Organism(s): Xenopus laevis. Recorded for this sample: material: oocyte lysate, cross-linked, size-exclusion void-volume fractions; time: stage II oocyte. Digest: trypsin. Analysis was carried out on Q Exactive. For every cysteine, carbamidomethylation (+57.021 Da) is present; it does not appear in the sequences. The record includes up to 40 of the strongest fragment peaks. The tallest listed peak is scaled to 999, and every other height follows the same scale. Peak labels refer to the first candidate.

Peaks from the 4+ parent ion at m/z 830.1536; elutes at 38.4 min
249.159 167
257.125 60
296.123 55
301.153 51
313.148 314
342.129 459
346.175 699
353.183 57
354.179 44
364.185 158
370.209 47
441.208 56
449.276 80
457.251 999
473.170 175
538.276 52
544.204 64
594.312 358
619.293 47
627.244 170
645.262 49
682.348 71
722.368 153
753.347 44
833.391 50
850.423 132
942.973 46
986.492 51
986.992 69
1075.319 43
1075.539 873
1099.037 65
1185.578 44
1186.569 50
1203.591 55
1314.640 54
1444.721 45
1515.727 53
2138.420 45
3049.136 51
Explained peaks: 257.125 (QQ internal) | 313.148 (PQS internal) | 342.129 (PDE internal) | 346.175 (b3-H2O) | 354.179 (QQP internal) | 364.185 (b3) | 370.209 (QQL internal) | 441.208 (PSQQ internal) | 457.251 (y4) | 473.170 (PDEM internal) | 538.276 (y9++) | 544.204 (PDEMA internal) | 594.312 (y5) | 619.293 (PQQQH internal) | 682.348 (PSQQLQ internal) | 722.368 (y6) | 833.391 (y7-NH3) | 850.423 (y7) | 942.973 (y16++) | 986.492 (y17++) | 986.992 (y17++ 13C) | 1075.539 (y9) | 1099.037 (y19++) | 1186.569 (y10-NH3) | 1203.591 (y10) | 1314.640 (y11-NH3) | 1444.721 (y12)
Top candidate: VTYIPDEMATPQSPSQQLQQPQQQHPQGR, probability 0.90
Mass error: -1.3 ppm
Explained intensity: 85%
Backbone bonds with an ion: 11 of 28
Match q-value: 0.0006
Residues whose order the peaks leave open: V1-Y3, I4-T10, P11-Q12, P14-Q17, L18-Q19, P21-Q22, P26-R29